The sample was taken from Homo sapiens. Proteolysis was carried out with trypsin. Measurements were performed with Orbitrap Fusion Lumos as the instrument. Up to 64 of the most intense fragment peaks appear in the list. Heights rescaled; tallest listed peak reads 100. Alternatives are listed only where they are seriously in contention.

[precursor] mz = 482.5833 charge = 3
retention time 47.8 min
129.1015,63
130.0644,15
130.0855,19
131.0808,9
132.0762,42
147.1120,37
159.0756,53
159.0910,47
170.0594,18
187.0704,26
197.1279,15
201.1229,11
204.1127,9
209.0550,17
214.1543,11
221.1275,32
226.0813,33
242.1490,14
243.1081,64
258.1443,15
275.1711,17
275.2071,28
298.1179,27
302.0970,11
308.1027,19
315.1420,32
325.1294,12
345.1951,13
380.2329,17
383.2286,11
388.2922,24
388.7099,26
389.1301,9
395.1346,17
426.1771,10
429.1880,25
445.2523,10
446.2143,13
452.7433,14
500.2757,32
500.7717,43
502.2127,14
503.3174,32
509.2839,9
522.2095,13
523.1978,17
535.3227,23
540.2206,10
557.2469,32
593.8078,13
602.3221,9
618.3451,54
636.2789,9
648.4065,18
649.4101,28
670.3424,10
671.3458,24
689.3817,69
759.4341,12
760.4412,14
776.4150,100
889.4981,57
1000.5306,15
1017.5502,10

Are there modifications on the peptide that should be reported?
Nope.

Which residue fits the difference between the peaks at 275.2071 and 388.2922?
A residue mass of 113.0841, that of leucine or isoleucine (L/I), matches the observed gap of 113.0851.

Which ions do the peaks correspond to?
129.1015 [y1-H2O], 130.0855 [y1-NH3], 131.0808 [SA-CO internal], 147.1120 [y1], 159.0756 [SA internal], 159.0910 [immonium W], 187.0704 [AD internal], 201.1229 [LS internal], 214.1543 [QL-CO internal], 226.0813 [b2-NH3], 242.1490 [QL internal], 243.1081 [b2], 275.2071 [y2], 302.0970 [ADD internal], 315.1420 [QW internal], 345.1951 [y6++], 388.2922 [y3], 388.7099 [y7++], 389.1301 [SADD internal], 429.1880 [b3], 445.2523 [y8++], 500.2757 [y9-H2O++], 500.7717 [y9-NH3++], 503.3174 [y4], 509.2839 [y9++], 540.2206 [b4-NH3], 557.2469 [b4], 593.8078 [y10-NH3++], 602.3221 [y10++], 618.3451 [y5], 689.3817 [y6], 776.4150 [y7], 889.4981 [y8], 1000.5306 [y9-NH3], 1017.5502 [y9]

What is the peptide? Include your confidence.
NQWQLSADDLKK
Assignment confidence: very high

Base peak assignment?
That's y7 at m/z 776.4150, in other words the last 7 residues (SADDLKK), charge 1+.

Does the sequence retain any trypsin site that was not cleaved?
Cleavage did not occur after K11; the total is 1.